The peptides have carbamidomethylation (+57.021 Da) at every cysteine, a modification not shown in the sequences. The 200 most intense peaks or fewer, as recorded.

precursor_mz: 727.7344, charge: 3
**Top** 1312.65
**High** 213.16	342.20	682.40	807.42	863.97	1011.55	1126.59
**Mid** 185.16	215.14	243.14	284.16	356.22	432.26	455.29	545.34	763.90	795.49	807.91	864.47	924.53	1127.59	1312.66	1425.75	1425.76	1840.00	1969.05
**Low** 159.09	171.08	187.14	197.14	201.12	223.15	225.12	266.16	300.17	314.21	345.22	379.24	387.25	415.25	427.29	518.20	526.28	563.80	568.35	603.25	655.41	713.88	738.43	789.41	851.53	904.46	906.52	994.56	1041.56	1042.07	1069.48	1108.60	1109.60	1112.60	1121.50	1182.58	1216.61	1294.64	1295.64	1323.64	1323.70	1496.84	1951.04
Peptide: VLELISTIWDSELHISGLR [0.99]
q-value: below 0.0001 | Residues the ladder does not order: G17-R19
Marked peaks: 345.22 y3, 432.26 y4, 545.34 y5, 682.40 y6, 795.49 y7, 924.53 y8, 1011.55 y9, 1126.59 y10, 563.80 y10++, 1312.66 y11, 1425.75 y12, 763.90 y13++, 807.42 y14++, 863.97 y15++, 1840.00 y16, 1969.05 y17, 1041.56 y18++, 213.16 b2, 342.20 b3, 455.29 b4, 655.41 b6, 906.52 y8-H2O, 1294.64 y11-H2O, 1951.04 y17-H2O, 738.43 b7-H2O, 851.53 b8-H2O, 185.16 a2, 314.21 a3, 427.29 a4, 187.14 int. TI-CO, 215.14 int. TI, 225.12 int. LE-H2O, 243.14 int. LE, 356.22 int. LEL, 159.09 W immonium, 864.47 y15++ isotope, 1127.59 y10 isotope, 1295.64 y11-H2O isotope

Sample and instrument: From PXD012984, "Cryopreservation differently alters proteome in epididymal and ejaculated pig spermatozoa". The analysed material came from Sus scrofa domesticus. The study compares the proteome of fresh and frozen-thawed boar spermatozoa taken from the cauda epididymis and from the ejaculate of the same boars, which differ in how well they survive freezing. Four sperm sources (fresh and frozen-thawed, epididymal and ejaculated) were quantified by SWATH with three technical replicates each. The digestion used trypsin. The measurements were made on TripleTOF 5600.